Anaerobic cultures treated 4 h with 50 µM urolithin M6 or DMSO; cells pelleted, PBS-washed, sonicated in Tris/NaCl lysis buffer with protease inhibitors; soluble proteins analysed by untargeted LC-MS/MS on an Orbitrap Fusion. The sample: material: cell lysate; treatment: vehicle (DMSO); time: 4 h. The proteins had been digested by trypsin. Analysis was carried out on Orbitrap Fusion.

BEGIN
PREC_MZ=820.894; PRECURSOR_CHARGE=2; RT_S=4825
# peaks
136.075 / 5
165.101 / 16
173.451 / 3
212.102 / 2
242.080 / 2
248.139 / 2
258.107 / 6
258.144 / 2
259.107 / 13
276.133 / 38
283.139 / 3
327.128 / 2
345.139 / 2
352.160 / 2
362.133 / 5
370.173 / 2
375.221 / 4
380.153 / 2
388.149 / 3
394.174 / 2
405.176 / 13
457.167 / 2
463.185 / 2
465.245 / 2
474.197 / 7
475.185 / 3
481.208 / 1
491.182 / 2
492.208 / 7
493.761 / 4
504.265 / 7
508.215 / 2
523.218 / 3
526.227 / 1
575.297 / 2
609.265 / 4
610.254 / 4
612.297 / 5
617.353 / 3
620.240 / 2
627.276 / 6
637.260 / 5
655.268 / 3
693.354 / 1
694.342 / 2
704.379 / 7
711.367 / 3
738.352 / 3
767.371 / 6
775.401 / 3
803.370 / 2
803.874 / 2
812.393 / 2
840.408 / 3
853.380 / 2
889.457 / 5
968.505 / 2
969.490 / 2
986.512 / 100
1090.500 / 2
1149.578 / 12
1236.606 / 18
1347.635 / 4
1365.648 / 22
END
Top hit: FQESYPNASIEVEK, 0.99
Mods: none
Source protein: ABC transporter substrate-binding protein (WMQ36_22655, A0ABV1DCP5)
Precursor neutral mass: 1639.773 Da
Order not fixed by the main ion series: F1-Q2, N7-A8, E13-K14
Peak identities:
| m/z | ion |
|---|---|
| 136.075 | imm Y |
| 212.102 | internal PN |
| 248.139 | a2 |
| 258.107 | internal QE |
| 258.144 | y2-H2O |
| 259.107 | b2-NH3 |
| 276.133 | b2 |
| 283.139 | internal PNA |
| 327.128 | internal QES-H2O |
| 345.139 | internal QES |
| 370.173 | internal PNAS |
| 375.221 | y3 |
| 388.149 | b3-NH3 |
| 405.176 | b3 |
| 474.197 | b4-H2O |
| 475.185 | b4-NH3 |
| 492.208 | b4 |
| 493.761 | y9(2+) |
| 504.265 | y4 |
| 575.297 | y10(2+) |
| 612.297 | internal PNASIE |
| 617.353 | y5 |
| 627.276 | a5 |
| 637.260 | b5-H2O |
| 655.268 | b5 |
| 704.379 | y6 |
| 738.352 | y13-H2O(2+) |
| 889.457 | y8 |
| 968.505 | y9-H2O |
| 969.490 | y9-NH3 |
| 986.512 | y9 |
| 1149.578 | y10 |
| 1236.606 | y11 |
| 1347.635 | b12-H2O |
| 1365.648 | b12 |